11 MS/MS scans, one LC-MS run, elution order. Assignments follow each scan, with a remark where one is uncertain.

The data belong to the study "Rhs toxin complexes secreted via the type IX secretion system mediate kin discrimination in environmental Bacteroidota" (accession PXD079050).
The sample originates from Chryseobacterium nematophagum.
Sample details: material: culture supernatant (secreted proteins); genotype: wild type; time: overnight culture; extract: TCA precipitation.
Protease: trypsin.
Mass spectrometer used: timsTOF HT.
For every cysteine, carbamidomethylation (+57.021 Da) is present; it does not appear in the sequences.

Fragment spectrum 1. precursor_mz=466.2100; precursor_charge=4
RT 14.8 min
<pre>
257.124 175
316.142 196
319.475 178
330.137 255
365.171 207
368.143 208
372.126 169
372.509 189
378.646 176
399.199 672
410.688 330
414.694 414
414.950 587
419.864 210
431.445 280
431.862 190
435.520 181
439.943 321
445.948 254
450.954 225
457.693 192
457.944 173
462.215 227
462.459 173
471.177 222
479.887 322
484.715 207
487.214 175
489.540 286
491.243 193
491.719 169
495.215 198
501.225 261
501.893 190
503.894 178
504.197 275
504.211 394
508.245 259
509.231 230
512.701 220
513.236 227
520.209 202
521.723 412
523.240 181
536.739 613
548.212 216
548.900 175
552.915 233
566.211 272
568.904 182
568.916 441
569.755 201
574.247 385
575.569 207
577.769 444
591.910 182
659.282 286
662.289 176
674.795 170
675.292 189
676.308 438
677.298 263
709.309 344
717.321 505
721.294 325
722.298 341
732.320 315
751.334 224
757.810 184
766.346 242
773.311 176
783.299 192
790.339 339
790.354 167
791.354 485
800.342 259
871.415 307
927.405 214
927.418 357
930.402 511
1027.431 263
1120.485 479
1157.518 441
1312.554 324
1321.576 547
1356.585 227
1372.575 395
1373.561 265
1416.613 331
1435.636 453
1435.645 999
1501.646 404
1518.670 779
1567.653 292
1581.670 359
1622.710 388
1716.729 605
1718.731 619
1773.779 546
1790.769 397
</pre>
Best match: AAHM(ox)SGHLNHNYNHDK
Probability: 0.99
PTMs: oxidation on M4 | Elemental formula: C77H112N28O25S | Precursor mass error: +1.9 ppm | Bond coverage: 8 of 15 | Precursor neutral mass: 1860.811 Da | Order not fixed by the main ion series: A2-M4, S5-H7, L8-N9, H14-K16
Fragment matches:
257.12: y_4(2+)
330.14: y_5-NH3(2+)
399.20: y_3
513.24: y_4
536.74: b_10(2+)
577.77: y_9(2+)
659.28: y_5-NH3
675.29: b_12(2+)
676.31: y_5
732.32: b_13(2+)
773.31: y_6-NH3
790.35: y_6
871.42: b_9-CH4SO
927.41: y_7
1435.65: y_12
1790.77: y_15

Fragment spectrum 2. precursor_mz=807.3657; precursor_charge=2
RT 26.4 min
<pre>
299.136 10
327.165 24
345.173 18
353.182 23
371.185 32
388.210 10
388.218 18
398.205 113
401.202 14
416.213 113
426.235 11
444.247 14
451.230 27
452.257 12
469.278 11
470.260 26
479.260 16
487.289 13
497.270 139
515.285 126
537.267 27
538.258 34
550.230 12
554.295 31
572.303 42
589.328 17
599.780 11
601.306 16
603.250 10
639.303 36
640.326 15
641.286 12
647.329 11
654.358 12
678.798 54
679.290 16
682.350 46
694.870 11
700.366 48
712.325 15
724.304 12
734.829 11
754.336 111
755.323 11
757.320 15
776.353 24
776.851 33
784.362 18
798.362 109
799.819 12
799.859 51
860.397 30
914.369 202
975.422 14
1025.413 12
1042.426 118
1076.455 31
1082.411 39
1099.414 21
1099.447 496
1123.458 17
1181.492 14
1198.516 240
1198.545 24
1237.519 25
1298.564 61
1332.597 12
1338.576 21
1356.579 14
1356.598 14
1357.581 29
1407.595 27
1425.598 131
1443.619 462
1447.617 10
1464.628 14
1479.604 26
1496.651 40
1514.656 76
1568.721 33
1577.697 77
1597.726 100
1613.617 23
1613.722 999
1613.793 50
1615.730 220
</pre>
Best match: VASGTVGQCDTSFER
Probability: 0.99
PTMs: only the fixed ones | Elemental formula: C65H104N20O26S | Precursor mass error: +1.1 ppm | Bond coverage: 11 of 14 | Precursor neutral mass: 1612.717 Da | Order not fixed by the main ion series: G4-T5, F13-R15
Fragment matches:
388.22: a_5
398.21: b_5-H2O
416.21: b_5
451.23: y_3
487.29: a_6
497.27: b_6-H2O
515.29: b_6
538.26: y_4
550.23: y_9(2+)
554.30: b_7-H2O
572.30: b_7
639.30: y_5
641.29: y_11-H2O(2+)
678.80: y_12(2+)
682.35: b_8-H2O
700.37: b_8
754.34: y_6
798.36: prec-H2O(2+)
860.40: b_9
914.37: y_7
975.42: b_10
1025.41: y_8-NH3
1042.43: y_8
1076.46: b_11
1082.41: y_9-NH3
1099.45: y_9
1181.49: y_10-NH3
1198.52: y_10
1338.58: y_12-H2O
1356.58: y_12
1425.60: y_13-H2O
1443.62: y_13
1496.65: y_14-H2O
1514.66: y_14
1613.72: prec

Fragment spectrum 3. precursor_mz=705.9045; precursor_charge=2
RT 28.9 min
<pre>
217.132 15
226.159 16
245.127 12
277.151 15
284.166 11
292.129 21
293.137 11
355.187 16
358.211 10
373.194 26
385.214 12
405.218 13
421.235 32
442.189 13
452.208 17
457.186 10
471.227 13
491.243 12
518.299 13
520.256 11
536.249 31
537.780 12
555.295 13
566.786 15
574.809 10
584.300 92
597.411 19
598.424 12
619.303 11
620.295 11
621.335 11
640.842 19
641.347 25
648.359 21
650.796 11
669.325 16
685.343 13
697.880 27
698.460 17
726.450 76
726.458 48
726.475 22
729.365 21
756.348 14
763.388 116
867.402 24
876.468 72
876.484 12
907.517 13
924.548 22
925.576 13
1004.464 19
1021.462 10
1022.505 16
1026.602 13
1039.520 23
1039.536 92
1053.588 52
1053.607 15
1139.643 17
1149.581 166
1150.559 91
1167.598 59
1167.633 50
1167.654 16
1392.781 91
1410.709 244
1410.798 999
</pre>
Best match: RTILIEPTENPK
Probability: 0.90
PTMs: none | Elemental formula: C62H107N17O20 | Precursor mass error: +4.7 ppm | Bond coverage: 5 of 11 | Precursor neutral mass: 1409.794 Da | Order not fixed by the main ion series: R1-I5, P7-T8, P11-K12
Fragment matches:
358.21: y_3
518.30: b_9-H2O(2+)
597.41: b_5
685.34: y_6
726.45: b_6
907.52: b_8-NH3
924.55: b_8
1053.59: b_9
1139.64: a_10
1167.63: b_10
1410.80: prec
Another precursor seems to contribute: MIQYLDNIHHK/2 at m/z 706.37, with b_4 536.25, y_5 648.36, y_6 763.39, y_7 876.47, y_8 1039.54

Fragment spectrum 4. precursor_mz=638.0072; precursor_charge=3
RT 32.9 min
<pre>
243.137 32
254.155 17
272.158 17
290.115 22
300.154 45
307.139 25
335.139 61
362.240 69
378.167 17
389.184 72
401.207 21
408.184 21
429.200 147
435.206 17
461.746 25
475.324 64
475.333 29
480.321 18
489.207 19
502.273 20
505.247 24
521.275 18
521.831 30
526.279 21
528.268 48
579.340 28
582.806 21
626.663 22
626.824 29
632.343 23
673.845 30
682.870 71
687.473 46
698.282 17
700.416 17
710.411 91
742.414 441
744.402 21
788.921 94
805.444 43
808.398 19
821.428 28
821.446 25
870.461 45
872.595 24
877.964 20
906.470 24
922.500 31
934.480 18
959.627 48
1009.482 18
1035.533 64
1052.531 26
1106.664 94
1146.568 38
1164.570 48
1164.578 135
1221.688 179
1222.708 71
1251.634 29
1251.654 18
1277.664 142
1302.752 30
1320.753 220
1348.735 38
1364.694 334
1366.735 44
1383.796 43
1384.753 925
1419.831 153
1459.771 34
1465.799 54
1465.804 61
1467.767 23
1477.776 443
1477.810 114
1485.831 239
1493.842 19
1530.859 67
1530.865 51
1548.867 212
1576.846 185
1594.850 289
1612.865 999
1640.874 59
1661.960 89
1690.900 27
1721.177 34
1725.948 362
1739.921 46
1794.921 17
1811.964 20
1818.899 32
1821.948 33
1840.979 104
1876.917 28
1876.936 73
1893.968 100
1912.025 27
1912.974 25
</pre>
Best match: ADIEVYDM(ox)SGKLVISKK
Probability: 0.99
PTMs: oxidation on M8 | Elemental formula: C84H142N20O28S | Precursor mass error: -1.3 ppm | Bond coverage: 12 of 16 | Precursor neutral mass: 1911.000 Da | Order not fixed by the main ion series: G10-K11, L12-V13, S15-K17
Fragment matches:
243.14: internal-IE
272.16: a_3
300.15: b_3
362.24: y_3
378.17: internal-VYD
401.21: a_4
429.20: b_4
475.32: y_4
480.32: y_9(2+)
528.27: b_5
687.47: y_6
710.41: y_13-CH4SO(2+)
742.41: y_13(2+)
872.60: y_8
959.63: y_9
1106.66: y_10
1221.69: y_11
1320.75: y_12-CH4SO
1366.74: y_12-H2O
1384.75: y_12
1419.83: y_13-CH4SO
1465.80: y_13-H2O
1548.87: y_14-CH4SO
1594.85: y_14-H2O
1612.87: y_14
1661.96: y_15-CH4SO
1725.95: y_15
1840.98: y_16
1912.03: prec
Another precursor seems to contribute: GNYVISIETENETVSKK/3 at m/z 637.67, with y_7 805.44, y_8 934.48, y_9 1035.53, y_10 1164.58, y_11 1277.66, y_12 1364.69, y_13 1477.78, y_14 1576.85

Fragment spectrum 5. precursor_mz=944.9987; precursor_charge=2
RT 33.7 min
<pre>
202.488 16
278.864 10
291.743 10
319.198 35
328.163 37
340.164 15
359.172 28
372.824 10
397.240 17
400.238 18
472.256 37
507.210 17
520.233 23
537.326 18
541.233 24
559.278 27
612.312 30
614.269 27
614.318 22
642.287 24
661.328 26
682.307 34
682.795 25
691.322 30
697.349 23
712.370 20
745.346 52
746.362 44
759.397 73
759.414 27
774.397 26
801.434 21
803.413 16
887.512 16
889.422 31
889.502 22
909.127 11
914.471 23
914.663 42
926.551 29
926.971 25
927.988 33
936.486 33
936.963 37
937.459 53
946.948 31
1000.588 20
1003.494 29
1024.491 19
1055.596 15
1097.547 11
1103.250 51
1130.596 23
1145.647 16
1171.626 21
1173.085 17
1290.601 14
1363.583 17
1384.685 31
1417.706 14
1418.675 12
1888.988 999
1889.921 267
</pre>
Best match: ISRDSSILLM(ox)RENNPK
Probability: 0.60
Precursor neutral mass: 1887.983 Da
Fragment matches:
472.26: b_4
559.28: b_5
759.40: b_7
936.49: prec-NH3(2+)
1130.60: y_9
1888.99: prec

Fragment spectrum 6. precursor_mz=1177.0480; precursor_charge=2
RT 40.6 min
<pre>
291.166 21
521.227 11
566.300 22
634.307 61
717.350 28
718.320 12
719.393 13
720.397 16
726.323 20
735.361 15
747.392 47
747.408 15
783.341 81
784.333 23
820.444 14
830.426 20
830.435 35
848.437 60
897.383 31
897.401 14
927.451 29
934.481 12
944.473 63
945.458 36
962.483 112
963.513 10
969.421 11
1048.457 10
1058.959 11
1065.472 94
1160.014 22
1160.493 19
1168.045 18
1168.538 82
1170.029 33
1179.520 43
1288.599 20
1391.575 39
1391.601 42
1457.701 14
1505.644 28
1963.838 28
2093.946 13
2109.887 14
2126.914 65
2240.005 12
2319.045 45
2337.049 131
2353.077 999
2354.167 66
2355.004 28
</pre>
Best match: IIYEDLTNPDNPANGCFQSGK
Probability: 0.99
PTMs: only the fixed ones | Elemental formula: C101H153N27O36S | Precursor mass error: +5.2 ppm | Bond coverage: 14 of 20 | Precursor neutral mass: 2352.081 Da | Order not fixed by the main ion series: E4-D5, P9-D10, P12-A13, F17-Q18, S19-K21
Fragment matches:
291.17: y_3
521.23: internal-IYED
566.30: y_5
634.31: b_5
719.39: a_6
726.32: y_6
747.39: b_6
783.34: y_7
820.44: a_7
830.43: b_7-H2O
848.44: b_7
897.38: y_8
934.48: a_8
944.47: b_8-H2O
945.46: b_8-NH3
962.48: b_8
1048.46: y_10-NH3
1065.47: y_10
1168.05: prec-H2O(2+)
1168.54: prec-NH3(2+)
1179.52: y_11
1288.60: b_11
1391.60: y_13
1505.64: y_14
1963.84: y_18
2109.89: y_19-NH3
2126.91: y_19
2240.01: y_20
2353.08: prec

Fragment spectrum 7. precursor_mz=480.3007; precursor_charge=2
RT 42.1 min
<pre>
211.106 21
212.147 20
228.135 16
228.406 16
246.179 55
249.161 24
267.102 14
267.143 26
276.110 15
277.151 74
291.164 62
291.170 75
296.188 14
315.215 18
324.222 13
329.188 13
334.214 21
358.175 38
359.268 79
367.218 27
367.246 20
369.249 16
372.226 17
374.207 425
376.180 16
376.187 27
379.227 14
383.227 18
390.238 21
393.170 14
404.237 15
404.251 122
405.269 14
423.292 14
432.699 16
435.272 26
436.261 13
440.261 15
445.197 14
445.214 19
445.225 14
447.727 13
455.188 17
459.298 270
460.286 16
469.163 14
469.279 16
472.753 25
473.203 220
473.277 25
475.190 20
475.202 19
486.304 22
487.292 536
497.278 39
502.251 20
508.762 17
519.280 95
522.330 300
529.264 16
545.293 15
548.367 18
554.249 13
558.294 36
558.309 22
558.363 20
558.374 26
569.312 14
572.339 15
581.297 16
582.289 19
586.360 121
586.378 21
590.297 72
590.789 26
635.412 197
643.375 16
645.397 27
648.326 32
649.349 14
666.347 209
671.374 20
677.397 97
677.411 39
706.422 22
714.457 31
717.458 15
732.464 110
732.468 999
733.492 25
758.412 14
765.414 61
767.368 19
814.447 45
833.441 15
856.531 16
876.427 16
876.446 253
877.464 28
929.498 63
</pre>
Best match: NIPIYLVK
Probability: 0.90
PTMs: none | Elemental formula: C47H78N10O11 | Precursor mass error: +1.8 ppm | Bond coverage: 5 of 7 | Precursor neutral mass: 958.587 Da | Order not fixed by the main ion series: N1-I2, V7-K8
Fragment matches:
211.11: b_2-NH3
228.14: b_2
246.18: y_2
359.27: y_3
522.33: y_4
635.41: y_5
732.46: y_6

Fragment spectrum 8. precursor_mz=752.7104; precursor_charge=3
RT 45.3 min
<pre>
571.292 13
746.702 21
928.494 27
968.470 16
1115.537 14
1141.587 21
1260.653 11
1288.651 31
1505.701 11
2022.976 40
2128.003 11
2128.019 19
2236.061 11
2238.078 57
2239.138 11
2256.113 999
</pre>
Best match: KGDLKEFWHFGQYLSADSK
Probability: 0.60
Precursor neutral mass: 2255.109 Da
Fragment matches:
571.29: b_9(2+)
746.70: prec-H2O(3+)
968.47: y_9
1115.54: y_10
1141.59: b_9
1260.65: a_10
1288.65: b_10
2022.98: b_17
2128.02: y_18
2256.11: prec

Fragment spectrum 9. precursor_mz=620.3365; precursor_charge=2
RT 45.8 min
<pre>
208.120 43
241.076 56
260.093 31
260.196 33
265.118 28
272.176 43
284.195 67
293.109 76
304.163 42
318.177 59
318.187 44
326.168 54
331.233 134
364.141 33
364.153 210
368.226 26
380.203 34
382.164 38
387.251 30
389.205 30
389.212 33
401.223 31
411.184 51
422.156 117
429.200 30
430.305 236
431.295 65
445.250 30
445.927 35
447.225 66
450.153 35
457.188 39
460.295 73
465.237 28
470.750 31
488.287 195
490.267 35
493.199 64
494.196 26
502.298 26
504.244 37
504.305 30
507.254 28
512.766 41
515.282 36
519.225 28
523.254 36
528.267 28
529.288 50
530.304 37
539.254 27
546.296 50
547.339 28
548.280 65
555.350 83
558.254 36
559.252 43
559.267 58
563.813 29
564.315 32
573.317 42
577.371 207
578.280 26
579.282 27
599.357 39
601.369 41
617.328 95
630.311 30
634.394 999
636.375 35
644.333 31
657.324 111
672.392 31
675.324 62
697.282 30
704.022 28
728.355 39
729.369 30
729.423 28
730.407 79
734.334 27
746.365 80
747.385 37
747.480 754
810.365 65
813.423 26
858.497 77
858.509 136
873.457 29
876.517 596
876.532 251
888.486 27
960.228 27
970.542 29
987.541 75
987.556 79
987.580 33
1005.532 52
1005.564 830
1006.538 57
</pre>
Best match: AYEEIGFVALK
Probability: 0.99
PTMs: none | Elemental formula: C59H90N12O17 | Precursor mass error: +3.0 ppm | Bond coverage: 8 of 10 | Precursor neutral mass: 1238.658 Da | Order not fixed by the main ion series: A1-Y2, L10-K11
Fragment matches:
260.20: y_2
284.20: internal-VAL
331.23: y_3
364.15: b_3
422.16: internal-YEE
429.20: internal-EEIG
430.31: y_4
447.23: internal-EIGF
493.20: b_4
577.37: y_5
634.39: y_6
747.48: y_7
810.37: b_7
858.51: y_8-H2O
876.52: y_8
987.56: y_9-H2O
1005.56: y_9

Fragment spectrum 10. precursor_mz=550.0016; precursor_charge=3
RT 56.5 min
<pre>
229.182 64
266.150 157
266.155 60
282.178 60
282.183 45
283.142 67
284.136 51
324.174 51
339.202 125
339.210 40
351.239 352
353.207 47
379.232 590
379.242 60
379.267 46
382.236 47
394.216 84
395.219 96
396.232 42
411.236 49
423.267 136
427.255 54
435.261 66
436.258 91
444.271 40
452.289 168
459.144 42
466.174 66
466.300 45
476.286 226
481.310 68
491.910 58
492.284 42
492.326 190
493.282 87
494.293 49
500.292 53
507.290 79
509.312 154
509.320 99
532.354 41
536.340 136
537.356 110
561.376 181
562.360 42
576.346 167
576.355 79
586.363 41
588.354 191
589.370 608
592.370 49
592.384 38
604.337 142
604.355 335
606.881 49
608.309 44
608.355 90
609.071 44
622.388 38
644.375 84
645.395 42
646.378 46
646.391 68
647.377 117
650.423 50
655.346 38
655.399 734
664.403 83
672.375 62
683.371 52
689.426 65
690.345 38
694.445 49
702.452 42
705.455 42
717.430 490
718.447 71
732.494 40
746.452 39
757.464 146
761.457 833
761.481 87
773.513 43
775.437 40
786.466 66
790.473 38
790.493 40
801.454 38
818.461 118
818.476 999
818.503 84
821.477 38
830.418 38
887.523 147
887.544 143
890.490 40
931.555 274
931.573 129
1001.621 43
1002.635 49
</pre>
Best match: GAPIPPAILGPQLLYK
Probability: 0.99
PTMs: none | Elemental formula: C80H130N18O19 | Precursor mass error: +4.2 ppm | Bond coverage: 9 of 15 | Precursor neutral mass: 1646.983 Da | Order not fixed by the main ion series: G1-I4, P6-A7, L14-K16
Fragment matches:
266.15: internal-PPA
282.18: internal-API
283.14: internal-GPQ
339.20: b_4
379.23: internal-APIP
423.27: y_3
436.26: b_5
452.29: internal-PQLL
476.29: internal-PIPPA
536.34: y_4
576.36: a_7
589.37: internal-PIPPAI
604.34: b_7
606.88: y_11(2+)
647.38: y_5-NH3
655.40: y_12(2+)
664.40: y_5
717.43: b_8
761.46: y_6
801.45: y_7-NH3
818.48: y_7
887.54: b_10
931.56: y_8

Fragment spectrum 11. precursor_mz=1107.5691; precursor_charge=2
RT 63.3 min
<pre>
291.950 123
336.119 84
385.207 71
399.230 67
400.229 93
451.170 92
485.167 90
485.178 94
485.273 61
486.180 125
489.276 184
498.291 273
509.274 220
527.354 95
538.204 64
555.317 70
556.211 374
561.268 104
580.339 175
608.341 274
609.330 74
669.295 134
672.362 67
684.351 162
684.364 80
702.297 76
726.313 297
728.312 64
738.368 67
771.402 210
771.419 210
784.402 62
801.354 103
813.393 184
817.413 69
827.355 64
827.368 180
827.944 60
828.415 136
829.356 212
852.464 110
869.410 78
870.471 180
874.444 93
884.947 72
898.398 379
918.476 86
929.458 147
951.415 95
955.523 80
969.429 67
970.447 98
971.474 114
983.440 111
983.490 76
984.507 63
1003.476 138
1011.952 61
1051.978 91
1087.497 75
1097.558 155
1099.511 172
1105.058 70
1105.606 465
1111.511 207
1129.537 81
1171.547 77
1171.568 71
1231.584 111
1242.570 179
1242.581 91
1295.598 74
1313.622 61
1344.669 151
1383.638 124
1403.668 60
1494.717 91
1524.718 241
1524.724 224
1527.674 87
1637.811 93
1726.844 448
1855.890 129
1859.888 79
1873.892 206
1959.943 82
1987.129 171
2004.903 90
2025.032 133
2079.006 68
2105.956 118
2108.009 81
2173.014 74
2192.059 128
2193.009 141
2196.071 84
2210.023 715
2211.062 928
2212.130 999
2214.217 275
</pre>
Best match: (pyro)-QLINGVYVIDIEDNGVSVQR
Probability: 0.90
PTMs: cyclisation to pyroglutamate on the N-terminus | Elemental formula: C97H156N26O33 | Precursor mass error: -4.1 ppm | Bond coverage: 8 of 19 | Precursor neutral mass: 2213.124 Da | Order not fixed by the main ion series: Q1-G5, D10-I11, D13-V16, S17-R20
Fragment matches:
489.28: y_4
509.27: b_5
608.34: b_6
771.40: b_7
852.46: b_8-H2O
870.47: b_8
874.44: y_8
1003.48: y_9
1231.58: y_11
1344.67: y_12
1859.89: y_17-NH3